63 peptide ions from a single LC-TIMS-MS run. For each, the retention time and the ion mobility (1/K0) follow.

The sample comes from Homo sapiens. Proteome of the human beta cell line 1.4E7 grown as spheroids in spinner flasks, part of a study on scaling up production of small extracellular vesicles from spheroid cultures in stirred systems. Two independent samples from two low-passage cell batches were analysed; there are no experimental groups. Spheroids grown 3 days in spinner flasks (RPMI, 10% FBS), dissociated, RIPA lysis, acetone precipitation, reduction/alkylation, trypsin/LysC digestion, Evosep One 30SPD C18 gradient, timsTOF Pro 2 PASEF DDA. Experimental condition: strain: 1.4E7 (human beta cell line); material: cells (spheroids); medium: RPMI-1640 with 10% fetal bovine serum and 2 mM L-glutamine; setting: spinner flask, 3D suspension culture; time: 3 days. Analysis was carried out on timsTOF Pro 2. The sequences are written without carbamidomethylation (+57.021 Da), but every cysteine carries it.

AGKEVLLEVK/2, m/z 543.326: 17.2 min, 1/K0 0.871
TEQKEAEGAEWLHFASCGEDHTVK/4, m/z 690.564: 26.5 min, 1/K0 0.932
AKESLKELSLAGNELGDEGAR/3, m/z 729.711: 24.0 min, 1/K0 0.912
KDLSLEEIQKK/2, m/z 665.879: 13.8 min, 1/K0 0.957
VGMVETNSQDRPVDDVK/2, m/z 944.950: 14.0 min, 1/K0 1.129
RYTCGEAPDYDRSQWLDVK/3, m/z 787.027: 23.3 min, 1/K0 0.905
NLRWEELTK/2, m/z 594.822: 23.0 min, 1/K0 0.901
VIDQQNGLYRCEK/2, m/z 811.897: 11.6 min, 1/K0 1.035
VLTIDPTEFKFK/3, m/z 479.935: 34.3 min, 1/K0 0.792
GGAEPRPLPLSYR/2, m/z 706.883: 20.5 min, 1/K0 0.973
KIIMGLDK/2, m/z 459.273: 15.3 min, 1/K0 0.794
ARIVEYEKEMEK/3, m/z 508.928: 13.4 min, 1/K0 0.771
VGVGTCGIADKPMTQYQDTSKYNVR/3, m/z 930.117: 21.2 min, 1/K0 1.045
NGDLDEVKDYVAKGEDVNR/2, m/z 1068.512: 26.3 min, 1/K0 1.167
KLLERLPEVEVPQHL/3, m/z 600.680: 31.0 min, 1/K0 0.879
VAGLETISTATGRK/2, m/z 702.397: 18.3 min, 1/K0 0.992
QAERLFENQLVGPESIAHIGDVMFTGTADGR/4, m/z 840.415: 41.1 min, 1/K0 1.033
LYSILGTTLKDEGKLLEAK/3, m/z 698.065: 35.0 min, 1/K0 0.953
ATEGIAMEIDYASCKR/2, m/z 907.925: 25.9 min, 1/K0 1.137
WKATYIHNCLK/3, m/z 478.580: 15.3 min, 1/K0 0.782
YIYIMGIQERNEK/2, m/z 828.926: 27.3 min, 1/K0 1.104
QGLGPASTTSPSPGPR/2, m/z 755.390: 13.8 min, 1/K0 0.999
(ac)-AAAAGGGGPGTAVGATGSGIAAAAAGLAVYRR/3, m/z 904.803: 38.6 min, 1/K0 1.216
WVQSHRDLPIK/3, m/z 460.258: 13.7 min, 1/K0 0.771
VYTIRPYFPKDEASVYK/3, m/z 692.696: 26.1 min, 1/K0 0.949
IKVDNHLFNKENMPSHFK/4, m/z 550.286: 20.2 min, 1/K0 0.822
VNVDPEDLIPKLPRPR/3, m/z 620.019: 34.6 min, 1/K0 0.882
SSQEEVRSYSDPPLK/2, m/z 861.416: 14.1 min, 1/K0 1.090
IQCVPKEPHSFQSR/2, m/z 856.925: 11.8 min, 1/K0 1.052
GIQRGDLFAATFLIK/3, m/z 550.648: 38.4 min, 1/K0 0.842
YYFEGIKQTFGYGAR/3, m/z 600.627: 31.3 min, 1/K0 0.869
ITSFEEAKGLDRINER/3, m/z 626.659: 20.5 min, 1/K0 0.879
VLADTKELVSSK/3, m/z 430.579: 14.8 min, 1/K0 0.766
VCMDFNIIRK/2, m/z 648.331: 28.1 min, 1/K0 0.944
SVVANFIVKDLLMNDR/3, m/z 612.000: 41.8 min, 1/K0 0.864
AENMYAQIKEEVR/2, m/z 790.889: 23.4 min, 1/K0 1.051
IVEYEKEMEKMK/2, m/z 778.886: 16.8 min, 1/K0 1.045
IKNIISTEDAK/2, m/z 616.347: 12.7 min, 1/K0 0.926
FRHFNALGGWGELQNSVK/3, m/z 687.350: 30.7 min, 1/K0 0.961
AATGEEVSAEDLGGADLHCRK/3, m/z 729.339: 16.9 min, 1/K0 0.911
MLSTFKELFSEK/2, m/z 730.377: 34.1 min, 1/K0 1.020
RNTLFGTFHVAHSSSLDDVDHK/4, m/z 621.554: 22.9 min, 1/K0 0.873
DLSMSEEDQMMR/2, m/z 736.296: 23.8 min, 1/K0 0.971
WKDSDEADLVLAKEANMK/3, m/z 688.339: 26.7 min, 1/K0 0.956
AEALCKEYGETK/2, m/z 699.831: 9.5 min, 1/K0 0.952
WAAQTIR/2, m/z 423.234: 14.1 min, 1/K0 0.756
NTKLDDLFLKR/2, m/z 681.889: 25.7 min, 1/K0 0.974
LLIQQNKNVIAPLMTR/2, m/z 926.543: 31.9 min, 1/K0 1.157
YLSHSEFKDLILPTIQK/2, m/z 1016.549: 32.8 min, 1/K0 1.213
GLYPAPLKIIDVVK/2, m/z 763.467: 37.2 min, 1/K0 1.081
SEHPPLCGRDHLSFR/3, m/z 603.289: 14.9 min, 1/K0 0.837
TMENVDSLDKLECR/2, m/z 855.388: 23.1 min, 1/K0 1.052
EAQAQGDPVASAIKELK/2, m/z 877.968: 29.5 min, 1/K0 1.113
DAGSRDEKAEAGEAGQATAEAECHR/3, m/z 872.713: 10.3 min, 1/K0 1.057
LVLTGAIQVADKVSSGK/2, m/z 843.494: 32.4 min, 1/K0 1.169
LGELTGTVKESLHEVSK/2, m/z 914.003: 22.9 min, 1/K0 1.184
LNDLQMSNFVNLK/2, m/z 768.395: 35.0 min, 1/K0 1.047
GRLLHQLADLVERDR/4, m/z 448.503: 30.4 min, 1/K0 0.780
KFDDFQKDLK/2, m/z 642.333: 16.3 min, 1/K0 0.950
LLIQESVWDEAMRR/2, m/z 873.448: 34.7 min, 1/K0 1.137
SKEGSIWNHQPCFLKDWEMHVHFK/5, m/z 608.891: 33.3 min, 1/K0 0.871
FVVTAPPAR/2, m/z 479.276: 19.1 min, 1/K0 0.781
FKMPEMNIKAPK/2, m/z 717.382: 24.6 min, 1/K0 1.007